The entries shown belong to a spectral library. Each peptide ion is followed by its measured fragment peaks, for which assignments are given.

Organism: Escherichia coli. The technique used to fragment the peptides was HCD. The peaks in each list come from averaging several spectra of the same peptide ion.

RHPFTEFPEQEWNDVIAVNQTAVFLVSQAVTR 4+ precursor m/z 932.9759
    256.204=19
    258.147=9
    261.161=11 <internal FL>
    276.169=23 <y2>
    294.171=17 <b2>
    302.782=10
    302.809=11
    326.148=16
    343.164=11
    355.164=14 <internal PEQ>
    375.239=14 <y3>
    446.275=24 <y4>
    574.335=25 <y5>
    575.327=11
    661.369=98 <y6>
    699.827=10 <b11^2>
    700.336=11 <b11^2 M+1>
    760.437=100 <y7>
    768.382=16 <b6>
    874.516=22
    898.498=24
    907.907=14
    915.451=38 <b7>
    956.537=10
    956.939=16 <b15^2>
    1013.489=23 <b16^2>
    1020.591=78 <y9>
    1040.512=10
    1049.003=20 <b17^2>
    1099.028=15
    1119.651=27 <y10>
    1190.692=18 <y11>
    1270.627=12
    1306.130=11
    1398.657=13 <b11>
Assignment confidence: confident